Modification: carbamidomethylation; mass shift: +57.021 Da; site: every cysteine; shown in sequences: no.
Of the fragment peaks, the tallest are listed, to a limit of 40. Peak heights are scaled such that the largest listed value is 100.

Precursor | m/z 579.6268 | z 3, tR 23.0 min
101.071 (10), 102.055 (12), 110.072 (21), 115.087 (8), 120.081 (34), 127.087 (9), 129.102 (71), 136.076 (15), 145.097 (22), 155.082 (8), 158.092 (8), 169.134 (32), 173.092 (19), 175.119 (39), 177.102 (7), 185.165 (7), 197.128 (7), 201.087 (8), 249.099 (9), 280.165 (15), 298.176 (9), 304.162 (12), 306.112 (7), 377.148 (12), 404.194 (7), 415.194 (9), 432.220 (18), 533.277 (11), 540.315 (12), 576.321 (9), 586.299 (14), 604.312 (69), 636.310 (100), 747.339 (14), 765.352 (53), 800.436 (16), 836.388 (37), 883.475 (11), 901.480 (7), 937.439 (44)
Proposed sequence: KVASM(+15.99)APVTAEGFQER
Reliability: 99%
Alternatives: -
Modified residues: oxidation on M5
Monoisotopic mass: 1735.8563 Da
Mass error: +1.3 ppm
Explained intensity: 82%
Source protein: Cytoplasmic 60S subunit biogenesis factor ZNF622 (ZNF622, Q969S3)
Position in protein: 35-50
Species: Homo sapiens
Measured neutral mass: 1735.859 Da
Assignments: 101.07 immonium Q; 102.06 immonium E; 120.08 immonium F; 145.10 int. TA-CO; 155.08 int. TA-H2O; 158.09 y1-NH3+; 169.13 int. PV-CO; 173.09 int. TA; 175.12 y1+; 197.13 int. PV; 201.09 int. AE; 280.17 int. PVT-H2O; 298.18 int. PVT; 304.16 y2+; 306.11 int. ASM(+15.99); 377.15 int. ASM(+15.99)A; 415.19 y3-NH3+; 432.22 y3+; 533.28 b5+; 540.32 b6-CH4SO+; 576.32 a6+; 586.30 b6-H2O+; 604.31 b6+; 636.31 y5+; 747.34 y6-H2O+; 765.35 y6+; 800.44 b8+; 836.39 y7+; 883.48 b9-H2O+; 901.48 b9+; 937.44 y8+

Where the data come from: Origin (species): Homo sapiens. Cleaved with trypsin. Fragmented by HCD.